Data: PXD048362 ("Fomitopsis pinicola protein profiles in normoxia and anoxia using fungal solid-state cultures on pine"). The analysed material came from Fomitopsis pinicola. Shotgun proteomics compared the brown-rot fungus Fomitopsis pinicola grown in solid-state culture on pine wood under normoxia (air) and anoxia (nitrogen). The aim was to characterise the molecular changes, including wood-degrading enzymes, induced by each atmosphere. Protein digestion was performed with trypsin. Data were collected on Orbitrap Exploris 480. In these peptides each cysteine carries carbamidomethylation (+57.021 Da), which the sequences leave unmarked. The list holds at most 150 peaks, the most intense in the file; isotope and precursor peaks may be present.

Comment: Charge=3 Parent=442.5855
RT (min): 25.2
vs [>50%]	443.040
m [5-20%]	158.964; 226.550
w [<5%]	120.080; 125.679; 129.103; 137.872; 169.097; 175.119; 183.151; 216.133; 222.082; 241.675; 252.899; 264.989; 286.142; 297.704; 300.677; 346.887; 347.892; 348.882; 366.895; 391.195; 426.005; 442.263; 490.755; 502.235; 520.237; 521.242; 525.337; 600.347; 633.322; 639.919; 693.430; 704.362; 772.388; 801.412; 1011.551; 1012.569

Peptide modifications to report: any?
No, none to report.

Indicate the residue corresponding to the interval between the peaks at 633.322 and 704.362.
The observed gap, 71.040, agrees with the residue mass of alanine (A), 71.037.

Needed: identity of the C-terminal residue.
Arginine, written R.

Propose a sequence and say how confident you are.
* VSKPLPALESER (confidence 99%)

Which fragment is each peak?
169.097 b2-H2O, 175.119 y1, 391.195 y3, 520.237 y4, 521.242 y4+i, 525.337 b5, 633.322 y5, 693.430 b7, 704.362 y6, 801.412 y7, 1011.551 y9

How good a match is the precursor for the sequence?
By calculation the m/z is 442.5856, which means an error of -0.3 ppm.

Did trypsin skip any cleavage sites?
None.

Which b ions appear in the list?
b5 and b7.